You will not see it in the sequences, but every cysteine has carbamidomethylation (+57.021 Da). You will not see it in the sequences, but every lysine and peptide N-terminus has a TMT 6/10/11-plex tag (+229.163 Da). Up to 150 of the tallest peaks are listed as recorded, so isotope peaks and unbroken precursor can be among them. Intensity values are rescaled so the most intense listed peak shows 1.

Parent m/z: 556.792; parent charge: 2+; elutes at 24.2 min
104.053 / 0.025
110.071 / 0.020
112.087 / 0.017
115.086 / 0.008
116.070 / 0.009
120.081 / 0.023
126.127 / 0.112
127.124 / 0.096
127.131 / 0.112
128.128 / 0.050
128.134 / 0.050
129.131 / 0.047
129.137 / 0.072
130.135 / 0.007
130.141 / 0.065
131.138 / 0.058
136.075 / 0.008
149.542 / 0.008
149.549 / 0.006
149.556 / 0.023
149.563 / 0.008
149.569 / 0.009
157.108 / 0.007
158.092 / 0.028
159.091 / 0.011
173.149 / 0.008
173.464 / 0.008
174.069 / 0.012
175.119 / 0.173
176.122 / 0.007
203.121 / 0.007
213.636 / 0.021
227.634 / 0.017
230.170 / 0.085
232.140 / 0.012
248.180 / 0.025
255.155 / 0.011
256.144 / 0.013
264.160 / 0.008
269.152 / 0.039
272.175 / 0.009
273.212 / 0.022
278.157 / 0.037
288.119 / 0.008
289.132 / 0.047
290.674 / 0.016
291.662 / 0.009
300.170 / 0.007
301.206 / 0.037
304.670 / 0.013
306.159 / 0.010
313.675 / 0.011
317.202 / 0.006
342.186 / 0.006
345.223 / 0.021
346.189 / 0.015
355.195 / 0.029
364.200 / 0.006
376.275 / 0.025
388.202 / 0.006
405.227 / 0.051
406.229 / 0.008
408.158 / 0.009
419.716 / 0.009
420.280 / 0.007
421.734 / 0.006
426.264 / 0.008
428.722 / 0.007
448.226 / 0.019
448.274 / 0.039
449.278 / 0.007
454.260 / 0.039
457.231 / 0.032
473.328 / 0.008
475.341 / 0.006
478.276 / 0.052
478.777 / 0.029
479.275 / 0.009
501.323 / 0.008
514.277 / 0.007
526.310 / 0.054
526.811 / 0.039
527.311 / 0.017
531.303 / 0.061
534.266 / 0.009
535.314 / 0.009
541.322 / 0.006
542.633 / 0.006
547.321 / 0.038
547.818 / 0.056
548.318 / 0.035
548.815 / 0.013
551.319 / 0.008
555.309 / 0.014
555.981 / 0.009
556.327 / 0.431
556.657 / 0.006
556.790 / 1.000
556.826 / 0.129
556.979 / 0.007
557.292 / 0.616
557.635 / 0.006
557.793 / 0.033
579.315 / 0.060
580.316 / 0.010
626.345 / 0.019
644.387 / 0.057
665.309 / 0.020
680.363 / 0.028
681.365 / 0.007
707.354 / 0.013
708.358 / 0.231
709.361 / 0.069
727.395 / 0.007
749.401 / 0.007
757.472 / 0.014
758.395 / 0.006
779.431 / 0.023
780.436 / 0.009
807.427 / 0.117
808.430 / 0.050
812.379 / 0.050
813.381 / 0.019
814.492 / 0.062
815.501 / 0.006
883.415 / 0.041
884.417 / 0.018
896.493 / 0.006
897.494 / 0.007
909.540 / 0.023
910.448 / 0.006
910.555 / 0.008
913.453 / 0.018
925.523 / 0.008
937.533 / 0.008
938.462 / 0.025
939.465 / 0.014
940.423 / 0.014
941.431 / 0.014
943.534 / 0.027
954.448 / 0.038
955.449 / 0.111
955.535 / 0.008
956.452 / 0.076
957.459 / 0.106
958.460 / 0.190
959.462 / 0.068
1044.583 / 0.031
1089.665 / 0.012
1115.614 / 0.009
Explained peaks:
- 175.12: y1 +R
- 306.16: y2 +M
- 405.23: y3 +V
- 534.27: y4 +E
- 665.31: y5 +M
- 812.38: y6 +F
- 301.21: b1 +A
- 448.27: b2 +F
- 579.32: b3 +M
- 708.36: b4 +E
- 807.43: b5 +V
- 938.46: b6 +M
- 157.11: y1-H2O
- 158.09: y1-NH3
- 289.13: y2-NH3
- 388.20: y3-NH3
- 273.21: a1
- 420.28: a2
- 551.32: a3
- 680.36: a4
- 779.43: a5
- 556.79: precursor++
- 408.16: internal FME
- 104.05: imm. M
- 112.09: imm. R-NH3
- 120.08: imm. F
- 230.17: whole tag
- 126.13: tag reporter
- 127.12: tag reporter
- 127.13: tag reporter
- 128.13: tag reporter
- 128.13: tag reporter
- 129.13: tag reporter
- 129.14: tag reporter
- 130.14: tag reporter
- 130.14: tag reporter
- 131.14: tag reporter
- 176.12: y1 M+1
- 406.23: y3 M+1
- 449.28: b2 M+1
- 557.29: precursor++ M+1
- 557.79: precursor++ M+2
- 580.32: b3 M+1
- 681.37: a4 M+1
- 709.36: b4 M+1
- 780.44: a5 M+1
- 808.43: b5 M+1
- 813.38: y6 M+1
- 939.47: b6 M+1
Possible identities:
* AFMEVMR (99%)
Bond coverage: 6 of 6
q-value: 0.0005
From protein: Uncharacterized protein (CTHT_0001660, G0RZ45)
Residues whose order the peaks leave open: none
Likely interfering peptide: SHTATEGLLWLGR, 3+, precursor 557.31. Ions: y2 232.14, y3 345.22, b2 454.26, y4 531.30, b3 555.31, b4 626.35, y5 644.39, b5 727.40, y6 757.47, y7 814.49, b7 913.45, y8 943.53, y9 1044.58, y10 1115.61

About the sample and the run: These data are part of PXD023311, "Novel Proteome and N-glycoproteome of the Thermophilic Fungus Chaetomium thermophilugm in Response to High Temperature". Species sampled: Thermochaetoides thermophila. The sample: strain: CGMCC 3.17990; material: mycelium; medium: CCM medium; time: 3 days growth; temperature: 30, 50 and 55 °C mixed in one TMT set; fraction: 16. Enzyme: trypsin. Acquisition: HCD on Q Exactive Plus.